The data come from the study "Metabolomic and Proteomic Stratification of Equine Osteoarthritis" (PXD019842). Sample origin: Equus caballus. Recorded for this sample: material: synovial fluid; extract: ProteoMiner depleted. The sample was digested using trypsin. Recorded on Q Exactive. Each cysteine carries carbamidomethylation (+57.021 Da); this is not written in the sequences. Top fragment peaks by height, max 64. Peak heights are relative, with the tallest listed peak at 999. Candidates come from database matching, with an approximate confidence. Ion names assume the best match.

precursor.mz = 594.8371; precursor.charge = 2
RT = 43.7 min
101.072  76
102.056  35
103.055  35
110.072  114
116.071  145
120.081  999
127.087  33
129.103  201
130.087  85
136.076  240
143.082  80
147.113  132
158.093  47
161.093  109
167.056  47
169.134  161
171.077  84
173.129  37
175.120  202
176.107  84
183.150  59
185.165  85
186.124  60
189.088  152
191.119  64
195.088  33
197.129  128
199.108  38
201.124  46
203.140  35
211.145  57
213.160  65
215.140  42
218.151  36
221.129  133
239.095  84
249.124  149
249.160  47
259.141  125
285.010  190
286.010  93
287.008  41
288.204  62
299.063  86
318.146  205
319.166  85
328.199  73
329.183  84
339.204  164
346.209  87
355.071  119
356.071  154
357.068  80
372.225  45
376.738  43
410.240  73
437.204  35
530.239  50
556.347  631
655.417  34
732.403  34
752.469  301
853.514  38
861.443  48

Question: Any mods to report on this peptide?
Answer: The answer is no.

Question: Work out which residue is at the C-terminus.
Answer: Lysine, written K.

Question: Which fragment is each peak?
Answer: 147.113: y1 +K; 218.151: y2 +A; 346.209: y3 +Q; 556.347: y5 +PI; 655.417: y6 +V; 752.469: y7 +P; 376.738: y7 2+; 853.514: y8 +T; 189.088: b2 +ST; 437.204: b4 +FT; 129.103: y1-H2O; 130.087: y1-NH3; 201.124: y2-NH3; 328.199: y3-H2O; 329.183: y3-NH3; 171.077: b2-H2O; 318.146: b3-H2O; 161.093: a2; 169.134: internal PV-CO; 183.150: internal PI-CO; 197.129: internal PV; 199.108: internal TP; 211.145: internal PI; 221.129: internal TF-CO; 249.124: internal TF; 339.204: internal PIQ; 410.240: internal PIQA; 101.072: immonium Q; 120.081: immonium F

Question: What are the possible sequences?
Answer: STFTPVPIQAK [0.99]

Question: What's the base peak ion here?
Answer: The peak at m/z 120.081 is the ion immonium F, which here means the immonium ion of phenylalanine.